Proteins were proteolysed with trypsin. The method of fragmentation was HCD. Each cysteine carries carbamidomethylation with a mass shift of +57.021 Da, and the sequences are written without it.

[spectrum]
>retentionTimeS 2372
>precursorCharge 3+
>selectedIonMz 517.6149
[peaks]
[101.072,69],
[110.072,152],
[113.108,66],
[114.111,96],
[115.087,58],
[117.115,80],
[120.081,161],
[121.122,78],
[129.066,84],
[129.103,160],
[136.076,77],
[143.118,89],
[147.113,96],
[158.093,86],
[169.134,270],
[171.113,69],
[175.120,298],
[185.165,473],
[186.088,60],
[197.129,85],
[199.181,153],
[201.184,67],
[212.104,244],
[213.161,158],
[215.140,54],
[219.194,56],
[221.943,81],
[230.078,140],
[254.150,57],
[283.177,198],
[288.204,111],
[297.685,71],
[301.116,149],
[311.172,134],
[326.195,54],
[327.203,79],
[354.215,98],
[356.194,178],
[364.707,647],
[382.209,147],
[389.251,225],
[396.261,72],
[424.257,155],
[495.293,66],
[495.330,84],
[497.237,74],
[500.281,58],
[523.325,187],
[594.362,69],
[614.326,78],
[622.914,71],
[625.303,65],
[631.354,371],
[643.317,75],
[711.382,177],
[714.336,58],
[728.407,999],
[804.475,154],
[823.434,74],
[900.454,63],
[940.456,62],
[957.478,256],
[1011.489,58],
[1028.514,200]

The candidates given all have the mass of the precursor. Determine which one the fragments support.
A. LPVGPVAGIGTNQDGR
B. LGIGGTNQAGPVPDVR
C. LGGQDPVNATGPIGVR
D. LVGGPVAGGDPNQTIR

D fits best. Totals of matched b and y ions: 1 for A, 2 for B, 3 for C and 15 for D.

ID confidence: 0.99
Peak assignments:
m/z 175.120: y1
m/z 288.204: y2
m/z 389.251: y3
m/z 631.354: y5
m/z 728.407: y6
m/z 364.707: y6++
m/z 900.454: y8
m/z 957.478: y9
m/z 1028.514: y10
m/z 213.161: b2
m/z 327.203: b4
m/z 424.257: b5
m/z 523.325: b6
m/z 594.362: b7
m/z 823.434: b10
m/z 158.093: y1-NH3
m/z 500.281: y4-NH3
m/z 614.326: y5-NH3
m/z 711.382: y6-NH3
m/z 356.194: y6-NH3++
m/z 940.456: y9-NH3
m/z 1011.489: y10-NH3
m/z 185.165: a2
m/z 396.261: a5
m/z 495.330: a6
m/z 129.066: AG internal
m/z 143.118: VA-CO internal
m/z 169.134: PV-CO internal
m/z 171.113: VA internal
m/z 186.088: AGG internal
m/z 197.129: PV internal
m/z 212.104: PN internal
m/z 215.140: TI internal
m/z 230.078: GGD internal
m/z 254.150: GPV internal
m/z 301.116: AGGD internal
m/z 311.172: VGGP internal
m/z 382.209: PVAGG internal
m/z 497.237: PVAGGD internal
m/z 101.072: immonium Q